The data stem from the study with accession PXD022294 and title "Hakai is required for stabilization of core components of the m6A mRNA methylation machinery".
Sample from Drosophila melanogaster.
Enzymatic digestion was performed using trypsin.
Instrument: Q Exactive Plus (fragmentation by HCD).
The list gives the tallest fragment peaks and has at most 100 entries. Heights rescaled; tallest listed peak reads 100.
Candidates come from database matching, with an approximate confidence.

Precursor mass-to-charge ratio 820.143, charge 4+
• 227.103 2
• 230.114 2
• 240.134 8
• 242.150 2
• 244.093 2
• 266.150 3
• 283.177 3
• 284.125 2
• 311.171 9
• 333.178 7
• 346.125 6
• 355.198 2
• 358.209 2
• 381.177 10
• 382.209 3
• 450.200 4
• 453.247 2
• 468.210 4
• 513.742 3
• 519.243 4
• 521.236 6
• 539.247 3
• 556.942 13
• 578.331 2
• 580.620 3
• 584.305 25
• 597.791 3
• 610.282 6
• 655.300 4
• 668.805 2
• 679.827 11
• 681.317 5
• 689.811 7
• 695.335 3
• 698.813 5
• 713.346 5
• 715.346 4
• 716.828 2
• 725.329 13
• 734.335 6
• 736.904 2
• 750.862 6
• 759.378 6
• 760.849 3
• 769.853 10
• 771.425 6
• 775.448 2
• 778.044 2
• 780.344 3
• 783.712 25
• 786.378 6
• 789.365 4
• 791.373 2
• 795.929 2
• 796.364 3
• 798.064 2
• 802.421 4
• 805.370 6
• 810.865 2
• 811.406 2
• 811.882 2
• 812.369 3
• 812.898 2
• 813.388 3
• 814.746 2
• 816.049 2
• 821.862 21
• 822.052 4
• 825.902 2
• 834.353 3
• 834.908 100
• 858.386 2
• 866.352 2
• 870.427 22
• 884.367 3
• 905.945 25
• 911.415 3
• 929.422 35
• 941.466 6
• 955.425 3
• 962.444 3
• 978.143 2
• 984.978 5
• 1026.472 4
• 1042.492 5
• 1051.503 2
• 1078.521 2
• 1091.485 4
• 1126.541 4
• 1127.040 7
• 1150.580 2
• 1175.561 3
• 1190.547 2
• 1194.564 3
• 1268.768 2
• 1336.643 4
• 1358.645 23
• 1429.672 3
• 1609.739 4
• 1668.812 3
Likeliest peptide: SEEPEKSAAPPADSAAAPAAAPAVEKAEDADGEK
How sure: 0.99
Mods: none | Molecular formula: C137H217N37O56 | Bonds covered: 20 of 33 | Protein: Failed axon connections (fax, Q95RI5) | Position in protein: 22-55 | Measured neutral mass: 3276.543 Da
Labelled peaks: 227.103 -> int EP, 230.114 -> int SAA, 240.134 -> int AAP, 244.093 -> int ADG, 266.150 -> int APP, 284.125 -> int PAD, 311.171 -> int AAAP, 333.178 -> y3, 346.125 -> b3, 355.198 -> int PEK, 358.209 -> int KSAA, 381.177 -> int PPAD, 468.210 -> int PPADS, 513.742 -> b10(2+), 519.243 -> y5, 539.247 -> int PPADSA, 556.942 -> y17(3+), 580.620 -> y18(3+), 584.305 -> int PEKSAA, 597.791 -> b12(2+), 655.300 -> b13(2+), 679.827 -> y13(2+), 689.811 -> b14-H2O(2+), 695.335 -> y22(3+), 698.813 -> b14(2+), 715.346 -> y14(2+), 725.329 -> b15-H2O(2+), 734.335 -> b15(2+), 750.862 -> y15(2+), 760.849 -> b16-H2O(2+), 769.853 -> b16(2+), 783.712 -> y25(3+), 786.378 -> y16(2+), 796.364 -> b17-H2O(2+), 805.370 -> b17(2+), 825.902 -> y17-H2O(2+), 834.353 -> y8, 834.908 -> y17(2+), 858.386 -> b8, 870.427 -> y18(2+), 905.945 -> y19(2+), 911.415 -> b9-H2O, 929.422 -> b9, 941.466 -> y20(2+), 962.444 -> y9, 978.143 -> y31(3+), 984.978 -> y21(2+), 1026.472 -> b10, 1042.492 -> y22(2+), 1091.485 -> y10, 1126.541 -> y24(2+), 1127.040 -> y24(2+) iso1, 1190.547 -> y11, 1194.564 -> b12, 1358.645 -> y13, 1429.672 -> y14, 1609.739 -> b17, 1668.812 -> y17